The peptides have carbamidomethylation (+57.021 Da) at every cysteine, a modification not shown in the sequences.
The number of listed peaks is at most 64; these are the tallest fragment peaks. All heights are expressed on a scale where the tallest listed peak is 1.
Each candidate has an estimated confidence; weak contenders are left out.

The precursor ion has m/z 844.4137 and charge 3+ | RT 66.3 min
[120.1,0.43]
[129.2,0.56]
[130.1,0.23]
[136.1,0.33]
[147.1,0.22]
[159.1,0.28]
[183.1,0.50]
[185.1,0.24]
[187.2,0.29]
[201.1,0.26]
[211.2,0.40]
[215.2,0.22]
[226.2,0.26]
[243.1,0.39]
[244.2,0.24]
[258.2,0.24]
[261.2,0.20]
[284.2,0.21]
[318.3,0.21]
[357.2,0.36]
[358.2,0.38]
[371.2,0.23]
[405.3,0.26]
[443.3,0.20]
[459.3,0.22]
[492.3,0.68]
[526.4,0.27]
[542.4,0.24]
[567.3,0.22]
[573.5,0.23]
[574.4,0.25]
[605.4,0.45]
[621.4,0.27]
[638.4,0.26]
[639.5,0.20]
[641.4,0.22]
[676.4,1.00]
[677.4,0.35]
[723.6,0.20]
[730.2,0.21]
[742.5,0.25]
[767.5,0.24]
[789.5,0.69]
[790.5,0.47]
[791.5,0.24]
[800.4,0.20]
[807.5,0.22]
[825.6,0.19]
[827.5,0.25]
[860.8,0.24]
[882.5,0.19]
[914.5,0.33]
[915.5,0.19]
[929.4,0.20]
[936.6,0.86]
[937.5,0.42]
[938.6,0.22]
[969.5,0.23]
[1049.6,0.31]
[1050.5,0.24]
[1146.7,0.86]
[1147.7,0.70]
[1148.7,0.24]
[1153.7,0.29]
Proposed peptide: NGANPLAEDDTGETPLFIAISSGNK
Confidence: confident, 99%
Mods: none
Elemental formula: C108H171N29O41
Theoretical neutral mass: 2530.2187 Da
Bond coverage: 17 of 24
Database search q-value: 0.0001
Organism: Exaiptasia diaphana
Residues whose order the peaks leave open: N1-A3, P5-L6, D10-T14
Ions assigned:
- imm(F), 120.1
- y1-H2O, 129.2
- y1, 147.1
- a3, 215.2
- b3-NH3, 226.2
- b3, 243.1
- y2, 261.2
- y3, 318.3
- b4, 357.2
- y4, 405.3
- y5, 492.3
- b6, 567.3
- y6, 605.4
- b7-NH3, 621.4
- b7, 638.4
- y7, 676.4
- y7 iso1, 677.4
- b8, 767.5
- y8, 789.5
- y16++, 825.6
- b9, 882.5
- y9, 936.6
- y9 iso1, 937.5
- a10, 969.5
- y10, 1049.6
- y10 iso1, 1050.5
- y11, 1146.7
- y11 iso1, 1147.7

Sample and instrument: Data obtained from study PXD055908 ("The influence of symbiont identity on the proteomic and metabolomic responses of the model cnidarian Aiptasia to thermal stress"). Sample organism: Exaiptasia diaphana. Sample conditions: material: host tissue fraction (symbionts removed). The proteins underwent trypsin digestion. Instrument: Orbitrap Fusion Lumos, HCD. Expect fragment mass errors of up to 0.5 m/z.